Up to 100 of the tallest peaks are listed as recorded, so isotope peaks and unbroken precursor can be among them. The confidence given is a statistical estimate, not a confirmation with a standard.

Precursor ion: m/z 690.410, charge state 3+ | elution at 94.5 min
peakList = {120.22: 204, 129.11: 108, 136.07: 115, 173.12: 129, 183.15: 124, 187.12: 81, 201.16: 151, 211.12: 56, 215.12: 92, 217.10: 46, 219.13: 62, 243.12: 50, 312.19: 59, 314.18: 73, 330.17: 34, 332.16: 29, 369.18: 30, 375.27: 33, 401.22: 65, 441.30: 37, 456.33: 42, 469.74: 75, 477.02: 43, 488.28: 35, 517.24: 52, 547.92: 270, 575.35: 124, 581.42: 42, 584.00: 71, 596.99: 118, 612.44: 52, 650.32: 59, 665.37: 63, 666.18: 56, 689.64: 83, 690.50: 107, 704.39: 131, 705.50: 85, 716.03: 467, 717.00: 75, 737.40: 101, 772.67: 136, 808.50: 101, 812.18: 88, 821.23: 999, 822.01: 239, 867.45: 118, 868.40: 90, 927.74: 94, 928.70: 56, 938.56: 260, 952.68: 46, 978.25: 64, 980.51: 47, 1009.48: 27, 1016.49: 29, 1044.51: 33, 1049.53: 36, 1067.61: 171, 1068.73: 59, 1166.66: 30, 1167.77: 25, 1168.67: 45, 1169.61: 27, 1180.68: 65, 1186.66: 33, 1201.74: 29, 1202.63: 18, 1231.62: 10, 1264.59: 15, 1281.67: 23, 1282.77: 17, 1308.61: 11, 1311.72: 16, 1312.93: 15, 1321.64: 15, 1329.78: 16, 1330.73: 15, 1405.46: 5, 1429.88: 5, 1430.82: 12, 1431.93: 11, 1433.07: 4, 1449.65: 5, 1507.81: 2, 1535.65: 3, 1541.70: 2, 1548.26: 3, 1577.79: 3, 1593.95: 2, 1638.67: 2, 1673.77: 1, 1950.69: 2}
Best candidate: [Gln->pyro-Glu]-QGIFPITYVDVLKRPLVK
Estimated confidence: 99%
Other candidates: -
Matched intensity: 48%
Source protein: Sorbin and SH3 domain-containing protein 1 (Sorbs1, Q62417)
Location: 1171-1188
Neutral mass: 2068.208 Da
Stretches of unproven order: Q1-I3, T7-Y8, V11-K13, P15-K18
Assignments:
| m/z | ion |
|---|---|
| 120.22 | Imm-F |
| 129.11 | y1-H2O |
| 136.07 | Imm-Y |
| 215.12 | b4++ |
| 401.22 | a4 |
| 456.33 | y4 |
| 477.02 | y8++ |
| 547.92 | y14+++ |
| 575.35 | y10-NH3++ or y10-H2O++ |
| 584.00 | y10++ |
| 596.99 | y15+++ |
| 612.44 | y5 |
| 716.03 | y12++ |
| 772.67 | y13++ |
| 812.18 | y14-H2O++ |
| 821.23 | y14++ |
| 952.68 | y8 |
| 1067.61 | y9 |
| 1068.73 | y9 isotope |
| 1166.66 | y10 |
| 1167.77 | y10 isotope |
| 1430.82 | y12 |
| 1431.93 | y12 isotope |

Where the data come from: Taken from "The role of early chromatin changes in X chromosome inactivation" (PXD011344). The biological source of the sample is Mus musculus. Conditions of this sample: strain: TX1072 female embryonic stem cell line or derived clone; material: embryonic stem cell nuclear extract; extract: anti-FLAG immunoprecipitation, on-bead digest. Proteins were cut into peptides with trypsin. Fragmentation by HCD; spectra measured on Orbitrap Fusion. Fragment tolerance: 0.5 m/z.